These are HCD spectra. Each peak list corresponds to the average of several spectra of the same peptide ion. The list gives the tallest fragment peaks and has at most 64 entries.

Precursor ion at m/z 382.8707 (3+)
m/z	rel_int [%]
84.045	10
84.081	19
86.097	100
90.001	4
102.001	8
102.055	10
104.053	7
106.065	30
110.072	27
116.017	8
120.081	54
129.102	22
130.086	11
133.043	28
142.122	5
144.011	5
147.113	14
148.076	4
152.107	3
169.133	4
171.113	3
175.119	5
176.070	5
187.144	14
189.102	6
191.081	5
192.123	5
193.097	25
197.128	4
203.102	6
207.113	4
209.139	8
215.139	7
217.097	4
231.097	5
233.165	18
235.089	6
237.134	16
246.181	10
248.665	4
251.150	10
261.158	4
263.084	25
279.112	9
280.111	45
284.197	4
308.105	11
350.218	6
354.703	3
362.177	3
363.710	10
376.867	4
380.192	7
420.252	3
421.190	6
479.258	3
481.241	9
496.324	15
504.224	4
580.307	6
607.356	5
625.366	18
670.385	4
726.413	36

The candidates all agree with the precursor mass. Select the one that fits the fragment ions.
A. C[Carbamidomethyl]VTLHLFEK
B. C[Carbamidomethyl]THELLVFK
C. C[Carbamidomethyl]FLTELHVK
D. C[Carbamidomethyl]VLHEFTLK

Result: C, C[Carbamidomethyl]FLTELHVK. The counts of b and y ions that match are 1 for A, 2 for B, 11 for C and 1 for D.

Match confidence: confident
Peak identities:
  147.113 y1
  246.181 y2
  192.123 y3++
  496.324 y4
  248.665 y4++
  625.366 y5
  726.413 y6
  363.710 y6++
  420.252 y7++
  308.105 b2
  421.190 b3
  129.102 y1-H2O
  130.086 y1-NH3
  607.356 y5-H2O
  354.703 y6-H2O++
  504.224 b4-H2O
  133.043 a1
  280.111 a2
  376.867 precursor-H2O+++
  187.144 int(LT-CO)
  197.128 int(LT-H2O)
  203.102 int(TE-CO)
  209.139 int(HV-CO)
  215.139 int(LT)
  231.097 int(TE)
  233.165 int(FL-CO)
  237.134 int(HV)
  251.150 int(LH)
  261.158 int(FL)
  350.218 int(LHV)
  362.177 int(ELH-H2O)
  380.192 int(ELH)
  479.258 int(ELHV)
  481.241 int(TELH)
  84.045 imm. E-H2O
  84.081 imm. K-NH3
  86.097 imm. L/I
  102.055 imm. E
  110.072 imm. H
  120.081 imm. F